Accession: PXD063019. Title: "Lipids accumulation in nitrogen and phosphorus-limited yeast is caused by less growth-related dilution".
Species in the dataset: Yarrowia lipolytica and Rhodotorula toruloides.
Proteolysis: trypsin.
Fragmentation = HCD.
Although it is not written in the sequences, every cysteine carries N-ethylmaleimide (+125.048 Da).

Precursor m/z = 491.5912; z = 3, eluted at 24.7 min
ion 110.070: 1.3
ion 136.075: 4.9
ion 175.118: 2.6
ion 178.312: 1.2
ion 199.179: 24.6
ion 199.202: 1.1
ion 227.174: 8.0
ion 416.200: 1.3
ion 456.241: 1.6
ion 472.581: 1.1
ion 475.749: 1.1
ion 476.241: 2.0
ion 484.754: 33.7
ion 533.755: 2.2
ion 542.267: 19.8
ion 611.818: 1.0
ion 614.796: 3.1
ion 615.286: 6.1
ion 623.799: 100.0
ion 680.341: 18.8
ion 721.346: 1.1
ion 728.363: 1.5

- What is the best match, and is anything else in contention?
  LLYDGGPTHTSRR (secure, 99%)

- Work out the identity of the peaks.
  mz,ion
175.118,y1
456.241,y8(2+)
484.754,y9(2+)
542.267,y10(2+)
623.799,y11(2+)
416.200,y11(3+)
680.341,y12(2+)
227.174,b2
475.749,y9-18(2+)
476.241,y9-17(2+)
533.755,y10-17(2+)
614.796,y11-18(2+)
615.286,y11-17(2+)
199.179,a2
110.070,imm H
136.075,imm Y